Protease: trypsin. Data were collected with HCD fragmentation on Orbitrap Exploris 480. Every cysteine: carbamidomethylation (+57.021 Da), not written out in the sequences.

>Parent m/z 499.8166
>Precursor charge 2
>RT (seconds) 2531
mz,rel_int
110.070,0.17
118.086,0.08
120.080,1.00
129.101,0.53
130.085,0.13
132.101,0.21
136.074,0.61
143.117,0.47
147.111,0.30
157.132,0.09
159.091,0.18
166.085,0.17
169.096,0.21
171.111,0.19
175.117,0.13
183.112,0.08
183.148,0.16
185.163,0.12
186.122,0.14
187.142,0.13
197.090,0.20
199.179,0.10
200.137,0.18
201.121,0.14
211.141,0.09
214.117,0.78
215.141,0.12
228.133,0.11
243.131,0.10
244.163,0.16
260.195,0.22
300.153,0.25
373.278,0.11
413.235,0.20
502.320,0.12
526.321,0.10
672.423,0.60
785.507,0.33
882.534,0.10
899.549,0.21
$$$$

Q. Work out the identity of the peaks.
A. 147.111 is y1, 260.195 is y2, 373.278 is y3, 502.320 is y4, 672.423 is y6, 785.507 is y7, 899.549 is y8, 214.117 is b2, 129.101 is y1-H2O, 130.085 is y1-NH3, 197.090 is b2-NH3, 186.122 is a2, 300.153 is int(GLE), 413.235 is int(IGLE)

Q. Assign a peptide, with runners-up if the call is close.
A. VNIGLEILK
Estimated confidence: very likely